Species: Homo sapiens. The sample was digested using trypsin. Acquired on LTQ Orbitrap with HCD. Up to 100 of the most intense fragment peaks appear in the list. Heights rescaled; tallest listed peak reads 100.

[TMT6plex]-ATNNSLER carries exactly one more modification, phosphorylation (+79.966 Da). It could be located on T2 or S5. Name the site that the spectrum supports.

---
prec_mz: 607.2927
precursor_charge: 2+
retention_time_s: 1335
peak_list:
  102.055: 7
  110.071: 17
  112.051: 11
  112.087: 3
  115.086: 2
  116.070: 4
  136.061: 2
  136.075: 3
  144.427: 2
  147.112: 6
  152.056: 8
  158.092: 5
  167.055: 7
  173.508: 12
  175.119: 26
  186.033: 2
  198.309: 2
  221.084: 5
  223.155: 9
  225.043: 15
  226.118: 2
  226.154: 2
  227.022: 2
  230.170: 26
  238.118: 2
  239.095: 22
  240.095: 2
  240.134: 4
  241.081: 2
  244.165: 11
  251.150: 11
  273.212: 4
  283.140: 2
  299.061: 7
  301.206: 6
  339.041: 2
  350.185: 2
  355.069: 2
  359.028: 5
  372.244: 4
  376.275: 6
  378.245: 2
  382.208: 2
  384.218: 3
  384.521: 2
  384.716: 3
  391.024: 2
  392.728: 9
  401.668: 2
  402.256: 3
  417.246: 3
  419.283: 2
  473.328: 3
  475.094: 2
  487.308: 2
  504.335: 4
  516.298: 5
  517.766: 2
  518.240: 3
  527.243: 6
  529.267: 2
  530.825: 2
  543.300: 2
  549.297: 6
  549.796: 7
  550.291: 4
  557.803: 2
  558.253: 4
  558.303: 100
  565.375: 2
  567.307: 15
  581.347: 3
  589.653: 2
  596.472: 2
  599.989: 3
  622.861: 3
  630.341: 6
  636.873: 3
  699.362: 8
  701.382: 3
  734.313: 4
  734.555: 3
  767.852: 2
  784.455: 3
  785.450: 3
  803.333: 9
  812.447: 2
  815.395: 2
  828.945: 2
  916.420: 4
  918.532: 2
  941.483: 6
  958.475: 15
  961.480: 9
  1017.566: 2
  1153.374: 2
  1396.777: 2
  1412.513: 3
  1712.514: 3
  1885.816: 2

The observation of b2 at 402.256, b3 at 516.298 and b4 at 630.341 is consistent with S5 and inconsistent with T2. The residue carrying it is S5: [TMT6plex]-ATNNS[Phospho]LER.

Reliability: firm, 99%
Matched peaks: 102.055 is E immonium, 112.087 is R-NH3 immonium, 158.092 is y1-NH3, 175.119 is y1, 230.170 is whole tag, 273.212 is a1, 301.206 is b1, 402.256 is b2, 417.246 is y3, 516.298 is b3, 558.303 is precursor-H3PO4++, 630.341 is b4, 699.362 is b5-H3PO4, 812.447 is b6-H3PO4, 815.395 is y7-H3PO4, 941.483 is b7-H3PO4